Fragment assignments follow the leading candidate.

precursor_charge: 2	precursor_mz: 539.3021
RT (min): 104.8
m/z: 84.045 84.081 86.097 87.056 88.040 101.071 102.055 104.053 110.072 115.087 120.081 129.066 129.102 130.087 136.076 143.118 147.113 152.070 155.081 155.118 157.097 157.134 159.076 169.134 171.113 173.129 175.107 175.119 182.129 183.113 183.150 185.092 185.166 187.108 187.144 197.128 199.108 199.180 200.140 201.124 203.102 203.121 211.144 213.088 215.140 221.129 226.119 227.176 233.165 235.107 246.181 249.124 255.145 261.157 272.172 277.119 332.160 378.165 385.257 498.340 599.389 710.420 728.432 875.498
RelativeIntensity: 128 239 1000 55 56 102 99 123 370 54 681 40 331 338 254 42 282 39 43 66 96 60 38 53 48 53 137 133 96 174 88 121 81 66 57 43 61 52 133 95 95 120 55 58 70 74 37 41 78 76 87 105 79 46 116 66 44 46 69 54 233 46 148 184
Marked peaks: 175.119 y1 +R, 272.172 y2 +P, 385.257 y3 +L, 498.340 y4 +I, 599.389 y5 +T, 728.432 y6 +E, 875.498 y7 +F, 203.102 b2 +TT, 255.145 y2-NH3, 710.420 y6-H2O, 185.092 b2-H2O, 332.160 b3-H2O, 175.107 a2, 378.165 internal TFE, 84.045 imm E-H2O, 86.097 imm L/I, 102.055 imm E, 120.081 imm F
Peptide call: TTFETILPR
Probability correct: 99%
PTMs: none; Elemental formula: C49H80N12O15; Error: +2.8 ppm

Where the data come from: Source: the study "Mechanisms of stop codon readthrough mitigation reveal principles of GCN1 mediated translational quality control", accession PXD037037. The study's record names Caenorhabditis elegans and Homo sapiens. The study examines how metazoan cells clear proteins made by stop codon readthrough into the 3′UTR, involving the BAG6 chaperone complex and the ribosome collision sensor GCN1. Proteomics covers affinity pull-downs (GFP-Trap interactome and mRNA pull-down of a YFP reporter) from C. elegans and samples from human HEK293 cells. Proteins were proteolysed with trypsin. Fragmentation by HCD; spectra measured on Q Exactive HF.